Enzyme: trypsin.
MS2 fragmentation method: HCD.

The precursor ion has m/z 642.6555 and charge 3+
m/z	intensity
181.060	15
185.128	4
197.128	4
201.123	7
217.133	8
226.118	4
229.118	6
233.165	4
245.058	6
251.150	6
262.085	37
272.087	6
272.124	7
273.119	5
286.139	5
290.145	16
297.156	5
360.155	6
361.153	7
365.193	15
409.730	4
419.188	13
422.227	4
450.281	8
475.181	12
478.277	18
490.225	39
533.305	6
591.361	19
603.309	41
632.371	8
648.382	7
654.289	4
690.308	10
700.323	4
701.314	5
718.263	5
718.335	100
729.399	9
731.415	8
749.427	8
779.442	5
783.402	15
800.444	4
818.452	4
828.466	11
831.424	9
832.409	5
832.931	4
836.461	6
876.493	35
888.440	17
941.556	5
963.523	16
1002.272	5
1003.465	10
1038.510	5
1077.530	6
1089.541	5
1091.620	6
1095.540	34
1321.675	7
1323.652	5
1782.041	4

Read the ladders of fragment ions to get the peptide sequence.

The precursor m/z of 642.6555 at charge 3+ translates to a neutral mass of 1924.945 Da.

The y ions, taken from the C-terminus, build up from water plus a proton (19.018):
y2 290.145: +271.127 = a gap consistent with D + R
y3 419.188: +129.043 = E
y4 490.225: +71.037 = A
y5 603.309: +113.084 = L/I
y6 718.335: +115.026 = D
y7 831.424: +113.089 = L/I
y8 888.440: +57.016 = G
y9 1003.465: +115.025 = D
Going from the last y ion to the whole peptide (MH+): 922.49 = a gap of unknown composition

b ladder, read from the N-terminal end, beginning with a proton (1.007):
b(n) 365.193: +364.186 = a gap of unknown composition
b(n) 478.277: +113.084 = L/I
b(n) 591.361: +113.084 = L/I
b(n) 648.382: +57.021 = G
b(n) 749.427: +101.045 = T
b(n) 836.461: +87.034 = S
b(n) 1038.510: +202.049 = a gap consistent with D + S
b(n) 1095.540: +57.030 = G
b(n) 1323.652: +228.112 = a gap consistent with D + L/I, or E + V, or M + P

From b 836.461, y 1003.465 and the neutral mass: 87.03 = S

From these steps alone: [364.186 Da]LLGTSSDGLDLAE[271.127 Da]. Read L as L or I.

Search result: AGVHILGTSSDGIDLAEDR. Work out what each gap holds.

AGVH weighs 364.186, for the gap of 364.186.
DR weighs 271.128, for the gap of 271.127.
Whole peptide: calculated 1924.949 Da, measured 1924.945.

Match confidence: very high
What each peak is: 185.128 int(LA), 201.123 int(ID-CO), 229.118 int(ID), 251.150 int(HI), 273.119 y2-NH3+, 286.139 int(DGI), 290.145 y2+, 365.193 b4+, 409.730 b9-H2O++, 419.188 y3+, 450.281 a5+, 478.277 b5+, 490.225 y4+, 591.361 b6+, 603.309 y5+, 648.382 b7+, 700.323 y6-H2O+, 701.314 y6-NH3+, 718.335 y6+, 731.415 b8-H2O+, 749.427 b8+, 818.452 b9-H2O+, 831.424 y7+, 836.461 b9+, 888.440 y8+, 1003.465 y9+, 1038.510 b11+, 1077.530 b12-H2O+, 1095.540 b12+, 1323.652 b14+
Probable second peptide in the scan: NM(ox)VPFDDKSPFVTSGIR, 3+, precursor 642.65. Ions: 262.085 b2+, 361.153 b3+, 533.305 y5+, 632.371 y6+, 779.442 y7+, 876.493 y8+, 963.523 y9+, 1091.620 y10+, 1321.675 y12+